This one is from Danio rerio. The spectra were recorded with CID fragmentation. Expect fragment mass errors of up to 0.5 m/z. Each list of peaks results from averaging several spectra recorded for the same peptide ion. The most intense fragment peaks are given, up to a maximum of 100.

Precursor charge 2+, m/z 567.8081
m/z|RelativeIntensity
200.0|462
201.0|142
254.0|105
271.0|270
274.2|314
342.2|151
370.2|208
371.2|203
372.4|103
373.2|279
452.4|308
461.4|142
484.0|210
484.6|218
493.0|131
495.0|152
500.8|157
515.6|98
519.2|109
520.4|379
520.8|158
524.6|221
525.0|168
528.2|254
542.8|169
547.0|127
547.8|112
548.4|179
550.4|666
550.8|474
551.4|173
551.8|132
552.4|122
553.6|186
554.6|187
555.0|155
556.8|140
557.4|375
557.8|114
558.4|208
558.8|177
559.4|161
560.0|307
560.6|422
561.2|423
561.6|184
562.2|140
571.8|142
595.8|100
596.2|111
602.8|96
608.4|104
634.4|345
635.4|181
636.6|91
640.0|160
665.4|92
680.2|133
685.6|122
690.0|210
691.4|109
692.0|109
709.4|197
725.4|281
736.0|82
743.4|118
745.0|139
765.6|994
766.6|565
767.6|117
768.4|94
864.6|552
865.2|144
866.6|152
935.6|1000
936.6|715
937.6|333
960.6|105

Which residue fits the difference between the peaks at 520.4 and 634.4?
Observed 114.0, residue mass 114.0, matched to asparagine (N).

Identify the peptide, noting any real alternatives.
AQAVMNFVVR [very strong]

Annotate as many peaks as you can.
y8 935.6
y6 765.6
y8 M+1 936.6
y6 M+1 766.6
y7 864.6
b2 200.0
y4 520.4
y5 634.4
y2 274.2
y3 373.2
b3 271.0
b4 370.2
y5 M+1 635.4
precursor-H2O^2 558.8
a4 342.2
b3-NH3 254.0
b9 960.6